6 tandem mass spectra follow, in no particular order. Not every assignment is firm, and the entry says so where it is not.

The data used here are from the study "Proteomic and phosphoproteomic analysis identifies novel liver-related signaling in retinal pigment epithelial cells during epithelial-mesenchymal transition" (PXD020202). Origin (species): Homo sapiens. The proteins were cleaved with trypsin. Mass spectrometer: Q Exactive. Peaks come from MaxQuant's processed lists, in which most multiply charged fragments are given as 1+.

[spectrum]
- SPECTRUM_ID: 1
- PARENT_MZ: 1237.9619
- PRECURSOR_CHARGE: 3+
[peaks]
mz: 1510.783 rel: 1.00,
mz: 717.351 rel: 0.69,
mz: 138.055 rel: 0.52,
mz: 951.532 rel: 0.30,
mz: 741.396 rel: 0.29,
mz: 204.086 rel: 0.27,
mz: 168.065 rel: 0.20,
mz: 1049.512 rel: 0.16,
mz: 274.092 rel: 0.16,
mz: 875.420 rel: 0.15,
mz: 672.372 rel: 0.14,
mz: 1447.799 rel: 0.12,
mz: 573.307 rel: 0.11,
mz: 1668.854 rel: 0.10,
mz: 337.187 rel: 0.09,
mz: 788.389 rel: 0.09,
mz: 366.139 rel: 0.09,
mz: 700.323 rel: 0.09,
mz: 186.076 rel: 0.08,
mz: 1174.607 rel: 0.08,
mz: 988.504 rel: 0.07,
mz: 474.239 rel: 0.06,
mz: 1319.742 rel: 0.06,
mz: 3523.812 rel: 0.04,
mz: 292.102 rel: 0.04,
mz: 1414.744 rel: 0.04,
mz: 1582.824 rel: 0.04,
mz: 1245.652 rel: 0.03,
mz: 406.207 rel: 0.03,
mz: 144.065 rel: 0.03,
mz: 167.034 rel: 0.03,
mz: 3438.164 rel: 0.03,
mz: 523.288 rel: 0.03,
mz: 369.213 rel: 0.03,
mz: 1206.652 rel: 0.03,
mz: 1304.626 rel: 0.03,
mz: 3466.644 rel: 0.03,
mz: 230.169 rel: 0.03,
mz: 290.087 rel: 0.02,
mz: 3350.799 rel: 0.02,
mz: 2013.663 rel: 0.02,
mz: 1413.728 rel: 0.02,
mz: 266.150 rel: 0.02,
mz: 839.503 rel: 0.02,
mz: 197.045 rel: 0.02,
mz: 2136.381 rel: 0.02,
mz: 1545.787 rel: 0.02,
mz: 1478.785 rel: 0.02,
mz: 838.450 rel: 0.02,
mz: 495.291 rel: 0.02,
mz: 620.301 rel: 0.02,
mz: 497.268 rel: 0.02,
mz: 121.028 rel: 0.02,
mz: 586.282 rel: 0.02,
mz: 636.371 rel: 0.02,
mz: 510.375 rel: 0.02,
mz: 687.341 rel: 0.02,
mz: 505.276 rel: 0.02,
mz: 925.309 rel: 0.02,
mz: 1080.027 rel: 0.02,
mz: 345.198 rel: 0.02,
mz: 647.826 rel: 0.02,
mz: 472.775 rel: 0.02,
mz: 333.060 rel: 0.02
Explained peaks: y6 = 620.301 | y7 +P = 717.351 | y8 +A = 788.389 | y9 +S = 875.420 | y10 +I = 988.504 | y12 +SV = 1174.607 | y13 +A = 1245.652 | y15 +PA = 1413.728 | y16 +P = 1510.783 | y18 +SA = 1668.854 | b1 +[+229.1629]-D = 345.198 | b2 +E = 474.239 | b3 +V = 573.307 | b4 +V = 672.372 | b7 +S[+79.9663]PL = 1049.512 | b10 +PSA = 1304.626 | b12 +LQ = 1545.787 | y7-NH3 = 700.323 | b5-H3PO4 = 741.396 | b6-H3PO4 = 838.450 | b7-H3PO4 = 951.532 | b10-H3PO4 = 1206.652 | b11-H3PO4 = 1319.742 | b12-H3PO4 = 1447.799 | internal APP = 266.150 | internal APPA = 337.187 | internal VVS[+79.9663] = 366.139 | internal LPSA = 369.213 | internal PSALQ = 497.268 | internal PPAASV = 523.288 | cleaved tag = 230.169
Top hit: [+229.1629]-DEVVS[+79.9663]PLPSALQGPSGSLSAPPAASVISAPPSSSSR
P(correct): 99%

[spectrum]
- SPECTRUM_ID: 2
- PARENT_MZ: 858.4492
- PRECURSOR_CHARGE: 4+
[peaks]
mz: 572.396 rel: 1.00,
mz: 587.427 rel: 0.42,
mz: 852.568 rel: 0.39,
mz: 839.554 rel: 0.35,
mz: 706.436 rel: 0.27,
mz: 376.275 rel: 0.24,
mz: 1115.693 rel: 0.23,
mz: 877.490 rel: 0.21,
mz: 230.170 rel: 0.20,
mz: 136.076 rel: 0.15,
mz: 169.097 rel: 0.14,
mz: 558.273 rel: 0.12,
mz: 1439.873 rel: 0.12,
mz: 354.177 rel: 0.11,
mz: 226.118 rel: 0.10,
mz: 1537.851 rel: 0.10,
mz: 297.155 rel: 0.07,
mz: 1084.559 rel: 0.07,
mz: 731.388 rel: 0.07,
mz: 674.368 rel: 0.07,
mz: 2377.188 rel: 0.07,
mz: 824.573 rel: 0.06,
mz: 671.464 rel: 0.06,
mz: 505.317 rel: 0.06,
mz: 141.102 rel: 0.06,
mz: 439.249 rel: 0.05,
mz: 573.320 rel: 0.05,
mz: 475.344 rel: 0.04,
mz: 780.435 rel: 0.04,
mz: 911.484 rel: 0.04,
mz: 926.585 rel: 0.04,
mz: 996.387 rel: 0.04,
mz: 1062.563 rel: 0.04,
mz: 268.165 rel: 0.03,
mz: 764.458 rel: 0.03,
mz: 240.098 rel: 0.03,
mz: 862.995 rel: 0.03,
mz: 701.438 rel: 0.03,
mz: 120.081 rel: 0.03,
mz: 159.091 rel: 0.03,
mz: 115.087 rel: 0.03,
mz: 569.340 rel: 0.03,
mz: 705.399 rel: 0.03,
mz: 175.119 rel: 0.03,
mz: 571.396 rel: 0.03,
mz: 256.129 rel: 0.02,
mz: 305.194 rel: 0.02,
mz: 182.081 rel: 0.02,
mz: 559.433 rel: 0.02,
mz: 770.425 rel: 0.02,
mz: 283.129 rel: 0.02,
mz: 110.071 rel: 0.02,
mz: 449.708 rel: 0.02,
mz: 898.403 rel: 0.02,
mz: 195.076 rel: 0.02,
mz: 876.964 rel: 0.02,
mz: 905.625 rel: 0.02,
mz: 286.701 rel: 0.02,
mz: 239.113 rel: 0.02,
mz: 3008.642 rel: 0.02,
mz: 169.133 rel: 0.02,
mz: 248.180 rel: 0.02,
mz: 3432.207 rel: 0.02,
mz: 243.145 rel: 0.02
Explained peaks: y1 +K[+229.1629] = 376.275 | y2 +V = 475.344 | y3 +P = 572.396 | y3^2 = 286.701 | y4 +V = 671.464 | y6 +PA = 839.554 | y7 +S = 926.585 | b1 +[+229.1629]-K[+229.1629] = 587.427 | b4 +PPA = 852.568 | b9^2 = 705.399 | b10 +Q = 1537.851 | b7-H3PO4 = 1115.693 | b10-H3PO4 = 1439.873 | b13-H3PO4^2 = 911.484 | a1 = 559.433 | a4 = 824.573 | internal PA-CO = 141.102 | internal PA = 169.097 | internal SPA = 256.129 | internal PAV = 268.165 | imm. W = 159.091 | cleaved tag = 230.170
Top hit: [+229.1629]-K[+229.1629]PPAPPS[+79.9663]PVQSQS[+79.9663]PSTNWSPAVPVK[+229.1629]
P(correct): 85%
Next best: [+229.1629]-K[+229.1629]PPAPPS[+79.9663]PVQS[+79.9663]QSPSTNWSPAVPVK[+229.1629] (10%)
Same sequence; the site is what is uncertain.

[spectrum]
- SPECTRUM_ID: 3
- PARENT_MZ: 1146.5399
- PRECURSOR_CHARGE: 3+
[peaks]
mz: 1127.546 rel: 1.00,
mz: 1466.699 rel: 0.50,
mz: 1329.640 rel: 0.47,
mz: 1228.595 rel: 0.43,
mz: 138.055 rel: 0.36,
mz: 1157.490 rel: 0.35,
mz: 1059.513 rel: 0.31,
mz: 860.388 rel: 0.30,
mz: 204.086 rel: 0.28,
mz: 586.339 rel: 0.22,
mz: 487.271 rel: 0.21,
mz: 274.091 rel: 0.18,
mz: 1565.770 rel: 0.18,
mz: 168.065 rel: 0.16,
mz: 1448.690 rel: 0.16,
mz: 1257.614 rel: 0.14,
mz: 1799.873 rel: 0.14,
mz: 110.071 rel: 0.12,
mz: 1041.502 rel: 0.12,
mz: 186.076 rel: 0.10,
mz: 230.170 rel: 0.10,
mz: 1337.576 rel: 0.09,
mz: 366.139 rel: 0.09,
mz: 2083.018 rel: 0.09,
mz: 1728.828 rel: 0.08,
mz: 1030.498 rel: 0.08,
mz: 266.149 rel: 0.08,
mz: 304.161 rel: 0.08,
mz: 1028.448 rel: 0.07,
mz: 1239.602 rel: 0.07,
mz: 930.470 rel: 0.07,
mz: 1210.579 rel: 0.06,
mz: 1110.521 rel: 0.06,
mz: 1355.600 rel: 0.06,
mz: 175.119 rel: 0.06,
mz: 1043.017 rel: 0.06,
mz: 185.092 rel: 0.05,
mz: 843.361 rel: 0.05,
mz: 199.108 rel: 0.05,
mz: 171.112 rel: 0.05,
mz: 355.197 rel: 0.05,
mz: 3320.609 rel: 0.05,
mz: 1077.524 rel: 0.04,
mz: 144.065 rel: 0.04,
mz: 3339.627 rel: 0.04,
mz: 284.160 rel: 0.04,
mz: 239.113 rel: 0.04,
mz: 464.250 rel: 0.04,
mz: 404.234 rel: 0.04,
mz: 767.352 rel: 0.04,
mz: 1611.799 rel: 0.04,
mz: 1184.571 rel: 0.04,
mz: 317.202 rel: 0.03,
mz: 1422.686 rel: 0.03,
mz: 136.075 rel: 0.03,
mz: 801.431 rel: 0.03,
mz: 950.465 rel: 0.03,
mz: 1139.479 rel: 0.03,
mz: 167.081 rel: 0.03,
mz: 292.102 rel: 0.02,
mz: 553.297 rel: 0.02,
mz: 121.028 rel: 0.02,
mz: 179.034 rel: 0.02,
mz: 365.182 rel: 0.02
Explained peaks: y1 +R = 175.119 | y2 +E = 304.161 | y7 = 860.388 | y9 +GL = 1030.498 | y10 +P = 1127.546 | y11 +T = 1228.595 | y12 +T = 1329.640 | y13 +H = 1466.699 | y14 +V = 1565.770 | y15 +Y = 1728.828 | y16 +A = 1799.873 | y19 +PSV = 2083.018 | b1 +[+229.1629]-S = 317.202 | b2 +S = 404.234 | b8 = 1028.448 | b9 +E = 1157.490 | b11 +PT = 1355.600 | y7-NH3 = 843.361 | y10-NH3 = 1110.521 | y11-H2O = 1210.579 | y13-H2O = 1448.690 | b3-H3PO4 = 487.271 | b4-H3PO4 = 586.339 | b5-H2O = 767.352 | b7-H3PO4 = 801.431 | b8-H3PO4 = 930.470 | b9-H3PO4 = 1059.513 | b9-H2O = 1139.479 | b11-H3PO4 = 1257.614 | b11-H2O = 1337.576 | b15-H3PO4 = 1611.799 | internal PS-H2O = 167.081 | internal VA = 171.112 | internal PS = 185.092 | internal PT = 199.108 | internal HT = 239.113 | internal PSV-H2O = 266.149 | internal PSV = 284.160 | internal PSVA = 355.197 | internal PTPSVA = 553.297 | imm. H = 110.071 | imm. Y = 136.075 | cleaved tag = 230.170
Top hit: [+229.1629]-SST[+79.9663]VTGGEEPTPSVAYVHTTPGLPSGWEER
P(correct): 90%
Next best: [+229.1629]-SSTVT[+79.9663]GGEEPTPSVAYVHTTPGLPSGWEER (5%)
Same sequence; the site is what is uncertain.

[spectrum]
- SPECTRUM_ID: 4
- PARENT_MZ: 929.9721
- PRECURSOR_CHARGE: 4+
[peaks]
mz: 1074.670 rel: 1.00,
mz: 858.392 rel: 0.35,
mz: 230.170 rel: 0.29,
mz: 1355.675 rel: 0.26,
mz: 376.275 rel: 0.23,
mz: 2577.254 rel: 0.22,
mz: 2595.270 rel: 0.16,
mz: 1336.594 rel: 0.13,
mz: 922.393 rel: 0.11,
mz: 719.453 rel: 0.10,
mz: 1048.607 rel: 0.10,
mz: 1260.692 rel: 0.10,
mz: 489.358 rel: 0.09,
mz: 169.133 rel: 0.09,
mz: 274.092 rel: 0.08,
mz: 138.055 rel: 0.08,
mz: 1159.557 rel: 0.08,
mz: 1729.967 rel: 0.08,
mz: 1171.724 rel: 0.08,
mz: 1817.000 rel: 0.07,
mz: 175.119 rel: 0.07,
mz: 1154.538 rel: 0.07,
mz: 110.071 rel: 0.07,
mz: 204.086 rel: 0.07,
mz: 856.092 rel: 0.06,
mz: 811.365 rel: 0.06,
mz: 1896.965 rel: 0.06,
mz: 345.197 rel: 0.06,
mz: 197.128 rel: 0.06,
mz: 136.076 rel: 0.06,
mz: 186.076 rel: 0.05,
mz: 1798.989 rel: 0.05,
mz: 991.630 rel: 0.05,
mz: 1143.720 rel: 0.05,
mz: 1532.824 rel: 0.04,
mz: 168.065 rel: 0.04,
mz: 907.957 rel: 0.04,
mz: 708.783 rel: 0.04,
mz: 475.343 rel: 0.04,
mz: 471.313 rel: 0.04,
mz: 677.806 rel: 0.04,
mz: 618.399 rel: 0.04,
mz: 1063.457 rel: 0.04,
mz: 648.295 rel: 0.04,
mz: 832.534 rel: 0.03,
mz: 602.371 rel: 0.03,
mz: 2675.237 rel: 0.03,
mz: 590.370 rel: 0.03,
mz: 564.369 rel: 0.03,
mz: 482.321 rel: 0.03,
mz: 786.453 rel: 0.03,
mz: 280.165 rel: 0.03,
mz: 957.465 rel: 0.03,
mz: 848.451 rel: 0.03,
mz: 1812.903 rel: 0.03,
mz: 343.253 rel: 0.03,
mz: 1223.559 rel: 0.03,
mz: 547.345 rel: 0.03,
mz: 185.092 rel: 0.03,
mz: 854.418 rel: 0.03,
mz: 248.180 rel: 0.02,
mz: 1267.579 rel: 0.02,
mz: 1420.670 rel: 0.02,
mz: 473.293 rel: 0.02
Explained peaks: y1 +R = 175.119 | y8 = 922.393 | y11 +TTV = 1223.559 | b1 +[+229.1629]-L = 343.253 | b2 +Q = 471.313 | b4 +YK[+229.1629] = 991.630 | y8-CH4SO = 858.392 | y9-CH4SO = 957.465 | y11-CH4SO = 1159.557 | y13-CH4SO = 1355.675 | b5-H3PO4 = 1074.670 | b6-H3PO4 = 1171.724 | b9-H2O = 1532.824 | b10-H2O^2 = 848.451 | b11-H3PO4 = 1729.967 | b12-H3PO4 = 1817.000 | b12-H2O = 1896.965 | imm. Y = 136.076 | cleaved tag = 230.170
Top hit: [+229.1629]-LQYK[+229.1629]T[+79.9663]PPPSYNSALAQPVTTVPSM[+15.9949]GETER
P(correct): 80%
Next best: [+229.1629]-LQYK[+229.1629]TPPPS[+79.9663]YNSALAQPVTTVPSM[+15.9949]GETER (5%)
Same sequence; the site is what is uncertain.

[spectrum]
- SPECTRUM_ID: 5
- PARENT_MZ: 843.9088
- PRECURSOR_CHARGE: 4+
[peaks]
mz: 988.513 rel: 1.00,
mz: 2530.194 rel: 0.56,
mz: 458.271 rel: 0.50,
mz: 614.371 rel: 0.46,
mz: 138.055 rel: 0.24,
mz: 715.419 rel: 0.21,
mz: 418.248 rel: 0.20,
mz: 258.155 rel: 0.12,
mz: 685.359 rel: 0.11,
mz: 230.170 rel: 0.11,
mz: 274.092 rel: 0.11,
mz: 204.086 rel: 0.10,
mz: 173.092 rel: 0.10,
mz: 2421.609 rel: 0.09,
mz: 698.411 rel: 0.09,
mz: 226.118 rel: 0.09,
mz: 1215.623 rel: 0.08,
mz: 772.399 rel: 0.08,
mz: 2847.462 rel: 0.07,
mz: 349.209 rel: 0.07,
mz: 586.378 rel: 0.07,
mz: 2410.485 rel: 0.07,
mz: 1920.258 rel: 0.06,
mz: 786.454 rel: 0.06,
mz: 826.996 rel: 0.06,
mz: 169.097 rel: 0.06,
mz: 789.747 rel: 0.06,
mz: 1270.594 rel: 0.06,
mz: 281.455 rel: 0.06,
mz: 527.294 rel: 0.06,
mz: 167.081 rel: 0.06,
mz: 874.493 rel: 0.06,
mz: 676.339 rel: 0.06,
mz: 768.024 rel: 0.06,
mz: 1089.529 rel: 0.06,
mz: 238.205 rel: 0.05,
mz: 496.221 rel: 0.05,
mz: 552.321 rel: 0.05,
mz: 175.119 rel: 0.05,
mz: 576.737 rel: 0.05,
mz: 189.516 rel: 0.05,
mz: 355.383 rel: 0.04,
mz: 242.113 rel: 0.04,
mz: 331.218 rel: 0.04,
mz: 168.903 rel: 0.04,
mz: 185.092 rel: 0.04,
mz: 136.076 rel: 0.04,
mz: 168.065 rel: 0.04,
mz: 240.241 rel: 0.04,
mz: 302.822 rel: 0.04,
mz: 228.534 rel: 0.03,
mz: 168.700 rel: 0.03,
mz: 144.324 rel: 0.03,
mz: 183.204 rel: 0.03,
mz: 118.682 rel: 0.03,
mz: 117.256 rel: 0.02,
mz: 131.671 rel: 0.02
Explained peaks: y1 +R = 175.119 | y4 +PVS = 458.271 | b1 +[+229.1629]-T = 331.218 | b2 +S = 418.248 | b4 +PV = 614.371 | b5 +T = 715.419 | b6 +A = 786.454 | b8 +SD = 988.513 | y5-H3PO4 = 527.294 | y7-H3PO4 = 685.359 | y8-H3PO4 = 772.399 | a4 = 586.378 | internal SP-H2O = 167.081 | internal PA = 169.097 | internal TA = 173.092 | internal SP = 185.092 | internal PAG = 226.118 | internal GPS = 242.113 | imm. Y = 136.076 | cleaved tag = 230.170
Top hit: [+229.1629]-TSPVTASDPAGPSYAAATLQASSAASSAS[+79.9663]PVSR
P(correct): 85%

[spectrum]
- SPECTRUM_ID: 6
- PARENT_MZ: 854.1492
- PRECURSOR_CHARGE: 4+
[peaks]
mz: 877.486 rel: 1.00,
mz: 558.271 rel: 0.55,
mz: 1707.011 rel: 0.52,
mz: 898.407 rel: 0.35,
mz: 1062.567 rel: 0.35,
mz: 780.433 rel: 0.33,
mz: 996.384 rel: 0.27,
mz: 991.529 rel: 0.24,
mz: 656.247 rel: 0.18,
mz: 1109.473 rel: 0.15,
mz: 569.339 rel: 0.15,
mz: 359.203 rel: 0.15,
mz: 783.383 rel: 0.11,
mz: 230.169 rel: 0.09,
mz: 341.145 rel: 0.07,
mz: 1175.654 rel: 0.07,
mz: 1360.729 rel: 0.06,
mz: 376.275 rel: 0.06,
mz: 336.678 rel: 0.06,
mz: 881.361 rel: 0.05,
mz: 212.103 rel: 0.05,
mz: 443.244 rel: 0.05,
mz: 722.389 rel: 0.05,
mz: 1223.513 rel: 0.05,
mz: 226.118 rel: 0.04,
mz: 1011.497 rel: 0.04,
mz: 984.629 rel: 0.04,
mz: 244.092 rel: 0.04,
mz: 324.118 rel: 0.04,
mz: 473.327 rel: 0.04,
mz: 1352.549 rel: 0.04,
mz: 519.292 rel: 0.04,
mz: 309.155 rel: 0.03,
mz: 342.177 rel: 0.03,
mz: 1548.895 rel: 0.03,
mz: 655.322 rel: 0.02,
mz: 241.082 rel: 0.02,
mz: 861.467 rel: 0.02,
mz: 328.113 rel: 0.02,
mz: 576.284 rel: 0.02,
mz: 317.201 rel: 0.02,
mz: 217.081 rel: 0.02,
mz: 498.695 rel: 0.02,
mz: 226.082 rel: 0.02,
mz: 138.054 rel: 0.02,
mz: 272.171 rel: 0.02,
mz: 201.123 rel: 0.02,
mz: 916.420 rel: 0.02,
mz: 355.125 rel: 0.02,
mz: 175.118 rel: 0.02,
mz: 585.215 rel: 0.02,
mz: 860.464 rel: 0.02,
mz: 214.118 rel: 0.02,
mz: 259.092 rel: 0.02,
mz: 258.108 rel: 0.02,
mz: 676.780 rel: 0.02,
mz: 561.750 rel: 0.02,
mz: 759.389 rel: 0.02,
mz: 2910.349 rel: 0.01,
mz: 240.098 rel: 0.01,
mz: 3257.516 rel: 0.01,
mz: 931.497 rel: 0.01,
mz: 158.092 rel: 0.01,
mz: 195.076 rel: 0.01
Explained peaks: y1 +R = 175.118 | y3 +PS = 359.203 | y5 +PL = 569.339 | y7 +PN = 780.433 | y8 +P = 877.486 | y9 +N = 991.529 | y10 +A = 1062.567 | y11 +I = 1175.654 | y13 +NA = 1360.729 | b1 +[+229.1629]-S = 317.201 | b4 +GS[+79.9663]D = 656.247 | b6 +PQ = 881.361 | b7 +D = 996.384 | b8 +I = 1109.473 | b9 +N = 1223.513 | b10 +E = 1352.549 | y1-NH3 = 158.092 | y3-NH3 = 342.177 | y8-NH3 = 860.464 | b3-H3PO4 = 443.244 | b4-H3PO4 = 558.271 | b5-H3PO4 = 655.322 | b6-H3PO4 = 783.383 | b7-H3PO4 = 898.407 | b8-H3PO4 = 1011.497 | internal NP = 212.103 | internal VN = 214.118 | internal ES = 217.081 | internal PQ = 226.118 | internal EQ-H2O = 240.098 | internal EE-H2O = 241.082 | internal QD = 244.092 | internal EQ = 258.108 | internal EE = 259.092 | internal NPP = 309.155 | internal DPQ = 341.145 | internal PPNPL = 519.292 | cleaved tag = 230.169
Top hit: [+229.1629]-SGS[+79.9663]DPQDINEQEESEVNAIANPPNPLPSR
P(correct): 98%